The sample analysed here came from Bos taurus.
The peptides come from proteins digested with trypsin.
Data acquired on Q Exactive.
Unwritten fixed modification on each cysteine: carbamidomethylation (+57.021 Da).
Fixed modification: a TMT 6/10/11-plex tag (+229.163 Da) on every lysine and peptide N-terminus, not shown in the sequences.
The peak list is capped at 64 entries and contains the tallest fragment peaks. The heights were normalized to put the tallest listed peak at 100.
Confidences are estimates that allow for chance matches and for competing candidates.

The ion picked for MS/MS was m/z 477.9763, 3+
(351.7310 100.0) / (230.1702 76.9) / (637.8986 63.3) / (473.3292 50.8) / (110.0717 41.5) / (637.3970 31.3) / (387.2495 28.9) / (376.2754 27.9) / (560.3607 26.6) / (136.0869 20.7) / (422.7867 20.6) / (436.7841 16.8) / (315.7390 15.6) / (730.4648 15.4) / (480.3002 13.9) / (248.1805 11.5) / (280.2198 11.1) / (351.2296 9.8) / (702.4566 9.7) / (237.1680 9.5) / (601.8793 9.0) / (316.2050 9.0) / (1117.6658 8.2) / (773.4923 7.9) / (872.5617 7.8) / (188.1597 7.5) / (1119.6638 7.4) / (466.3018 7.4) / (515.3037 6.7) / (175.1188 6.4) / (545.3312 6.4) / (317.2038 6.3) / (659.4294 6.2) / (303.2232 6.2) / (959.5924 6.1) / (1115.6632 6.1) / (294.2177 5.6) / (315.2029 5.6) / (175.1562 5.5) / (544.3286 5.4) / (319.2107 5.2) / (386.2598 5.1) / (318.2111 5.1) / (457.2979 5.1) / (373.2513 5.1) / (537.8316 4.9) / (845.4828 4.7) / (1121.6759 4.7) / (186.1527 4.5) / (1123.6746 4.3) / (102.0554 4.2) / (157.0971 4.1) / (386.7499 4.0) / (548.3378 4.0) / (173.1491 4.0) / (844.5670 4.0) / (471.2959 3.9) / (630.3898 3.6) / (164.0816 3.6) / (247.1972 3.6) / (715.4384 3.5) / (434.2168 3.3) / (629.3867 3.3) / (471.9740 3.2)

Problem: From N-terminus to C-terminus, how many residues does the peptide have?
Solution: 7 residues in total.

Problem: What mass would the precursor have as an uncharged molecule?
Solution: That works out to 1430.907 Da: (m/z − 1.00728) × 3.

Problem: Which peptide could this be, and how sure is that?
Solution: KDAVSPK (99%)

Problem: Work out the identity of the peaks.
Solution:
y1 +K 376.2754
y2 +P 473.3292
y2^2 237.1680
y3 +S 560.3607
y4 +V 659.4294
y5 +A 730.4648
b1^2 +K 294.2177
b2 +D 702.4566
b2^2 351.7310
b3 +A 773.4923
b3^2 387.2495
b4 +V 872.5617
b4^2 436.7841
b5 +S 959.5924
b5^2 480.3002
b5-H2O^2 471.2959
a4 844.5670
parent-H2O^3 471.9740
cleaved tag 230.1702

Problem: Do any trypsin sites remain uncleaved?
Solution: The peptide has 1, after K1.

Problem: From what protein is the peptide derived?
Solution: Tetranectin (CLEC3B, Q2KIS7), residues 36 to 42.